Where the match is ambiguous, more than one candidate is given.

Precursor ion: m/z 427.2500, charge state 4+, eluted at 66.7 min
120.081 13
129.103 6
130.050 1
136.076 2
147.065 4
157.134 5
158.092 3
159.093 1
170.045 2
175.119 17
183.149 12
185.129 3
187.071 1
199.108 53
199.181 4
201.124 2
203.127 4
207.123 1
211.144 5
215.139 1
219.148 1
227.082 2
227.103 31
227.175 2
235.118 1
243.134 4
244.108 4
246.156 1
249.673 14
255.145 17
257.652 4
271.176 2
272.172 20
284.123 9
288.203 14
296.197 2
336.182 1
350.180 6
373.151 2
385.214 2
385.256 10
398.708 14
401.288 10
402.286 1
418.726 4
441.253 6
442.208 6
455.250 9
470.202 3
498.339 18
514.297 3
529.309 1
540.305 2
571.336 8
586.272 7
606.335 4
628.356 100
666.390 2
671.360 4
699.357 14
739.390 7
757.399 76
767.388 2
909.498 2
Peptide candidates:
- YREHLPLIGEPLLR, 0.99
Modified residues: none
Error: +2.0 ppm
Backbone bonds with an ion: 9 of 13
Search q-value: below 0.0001
Protein match: GST N-terminal domain-containing protein (MXAN_6790, Q1CXG6)
Position in protein: 41-54
Taxon: Myxococcus xanthus
Neutral mass: 1704.971 Da
Stretches of unproven order: Y1-H4, I8-G9
Peak identities:
| m/z | ion |
|---|---|
| 136.076 | Y immonium |
| 158.092 | y1-NH3 |
| 175.119 | y1 |
| 249.673 | y4++ |
| 271.176 | y2-NH3 |
| 284.123 | internal-GEP |
| 288.203 | y2 |
| 350.180 | b5++ |
| 398.708 | b6++ |
| 401.288 | y3 |
| 455.250 | b7++ |
| 498.339 | y4 |
| 540.305 | b9++ |
| 586.272 | b4 |
| 666.390 | y6-H2O |
| 671.360 | a5 |
| 699.357 | b5 |
| 909.498 | b7 |

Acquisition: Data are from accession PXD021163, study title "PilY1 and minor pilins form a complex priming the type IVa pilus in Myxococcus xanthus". Source organism: Myxococcus xanthus DK 1622. Recorded for this sample: strain: DK1622 derivative. Protease for the digest: trypsin. Acquisition instrument: Q Exactive.